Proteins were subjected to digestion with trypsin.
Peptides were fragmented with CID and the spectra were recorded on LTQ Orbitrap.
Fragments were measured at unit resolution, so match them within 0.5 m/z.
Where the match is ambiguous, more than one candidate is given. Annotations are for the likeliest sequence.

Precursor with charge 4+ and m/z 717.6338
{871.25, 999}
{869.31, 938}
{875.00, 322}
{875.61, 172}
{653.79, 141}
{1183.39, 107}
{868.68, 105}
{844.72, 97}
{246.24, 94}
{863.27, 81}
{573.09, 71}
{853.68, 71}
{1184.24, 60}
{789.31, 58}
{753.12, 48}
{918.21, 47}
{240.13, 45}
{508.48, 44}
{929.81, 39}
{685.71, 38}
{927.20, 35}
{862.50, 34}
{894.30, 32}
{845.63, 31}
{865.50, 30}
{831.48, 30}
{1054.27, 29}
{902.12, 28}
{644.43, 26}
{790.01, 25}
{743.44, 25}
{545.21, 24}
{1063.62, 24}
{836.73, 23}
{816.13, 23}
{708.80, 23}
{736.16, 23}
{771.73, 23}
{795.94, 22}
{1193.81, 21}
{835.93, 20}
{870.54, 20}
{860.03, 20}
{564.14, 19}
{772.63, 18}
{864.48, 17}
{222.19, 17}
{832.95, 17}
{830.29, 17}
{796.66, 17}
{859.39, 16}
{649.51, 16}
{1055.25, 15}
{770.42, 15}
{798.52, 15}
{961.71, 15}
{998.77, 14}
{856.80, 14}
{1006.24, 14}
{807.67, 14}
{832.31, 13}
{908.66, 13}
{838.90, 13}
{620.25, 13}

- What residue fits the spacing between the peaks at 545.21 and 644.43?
  Gap of 99.22 observed, consistent with residue mass 99.07 for valine (V).

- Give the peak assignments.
  246.24 y2 +VK, 545.21 y5 +ALD, 644.43 y6 +V, 743.44 y7 +V, 508.48 y10++ +SGK, 816.13 y16++, 844.72 y17++ +G, 929.81 y19++ +AV, 862.50 b17++, 927.20 b18++ +E, 875.00 b26+++, 240.13 b2-H2O, 871.25 y26+++ or y8

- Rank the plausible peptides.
  EKPQEGEIVAVGSGARDESGKVVALDVK [very strong, 99%]

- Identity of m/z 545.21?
  That peak, m/z 545.21, is y5: the last 5 residues (ALDVK), charge 1+.